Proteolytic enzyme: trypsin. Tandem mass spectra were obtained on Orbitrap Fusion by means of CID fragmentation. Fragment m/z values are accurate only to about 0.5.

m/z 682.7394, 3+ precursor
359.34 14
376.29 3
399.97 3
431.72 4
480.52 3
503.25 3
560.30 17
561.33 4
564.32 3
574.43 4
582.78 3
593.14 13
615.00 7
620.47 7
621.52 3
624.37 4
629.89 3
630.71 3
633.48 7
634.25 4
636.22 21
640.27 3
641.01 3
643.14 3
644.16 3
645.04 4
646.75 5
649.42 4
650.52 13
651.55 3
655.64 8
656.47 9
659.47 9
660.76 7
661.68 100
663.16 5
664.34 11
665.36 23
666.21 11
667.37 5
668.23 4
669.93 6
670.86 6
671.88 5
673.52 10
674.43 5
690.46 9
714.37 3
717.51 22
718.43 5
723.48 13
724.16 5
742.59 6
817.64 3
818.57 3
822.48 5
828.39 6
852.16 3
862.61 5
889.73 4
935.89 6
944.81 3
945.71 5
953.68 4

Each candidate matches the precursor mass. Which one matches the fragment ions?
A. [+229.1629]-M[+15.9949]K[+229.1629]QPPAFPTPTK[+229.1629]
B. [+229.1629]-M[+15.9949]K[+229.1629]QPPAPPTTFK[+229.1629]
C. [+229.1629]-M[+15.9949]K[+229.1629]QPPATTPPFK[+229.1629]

The answer is C.

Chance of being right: 99%
Peak annotations:
* 376.29 = y1
* 620.47 = y3
* 717.51 = y4
* 593.14 = y9 2+
* 862.61 = b3
* 665.36 = b8 2+
* 656.47 = b8-H2O 2+
* 359.34 = y4 2+ or y1-NH3
* 621.52 = y3 isotope
* 718.43 = y4 isotope